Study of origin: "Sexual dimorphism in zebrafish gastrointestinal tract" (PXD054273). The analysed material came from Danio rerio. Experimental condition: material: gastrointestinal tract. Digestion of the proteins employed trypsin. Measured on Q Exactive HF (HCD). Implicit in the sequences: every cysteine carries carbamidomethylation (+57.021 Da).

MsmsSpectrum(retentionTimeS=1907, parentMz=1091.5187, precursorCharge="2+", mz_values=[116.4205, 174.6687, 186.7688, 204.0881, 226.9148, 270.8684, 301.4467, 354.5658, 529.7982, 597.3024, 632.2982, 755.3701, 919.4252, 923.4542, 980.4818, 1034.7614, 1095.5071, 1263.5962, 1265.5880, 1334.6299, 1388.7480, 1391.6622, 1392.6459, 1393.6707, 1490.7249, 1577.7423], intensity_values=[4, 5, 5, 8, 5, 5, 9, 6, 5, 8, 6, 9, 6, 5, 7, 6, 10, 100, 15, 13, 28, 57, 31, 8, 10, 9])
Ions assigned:
- 1263.5962: y13
- 1391.6622: y15
- 1334.6299: y14
- 1490.7249: y16
- 1095.5071: y11
- 1577.7423: y17
- 755.3701: y7
- 597.3024: y5
- 980.4818: y10
- 919.4252: b10
- 632.2982: y13++
- 923.4542: y9
Candidate sequences:
1. LTSSDTSVGAPAS(fo)GPASAGTYTR (40%)
Neutral mass: 2181.023 Da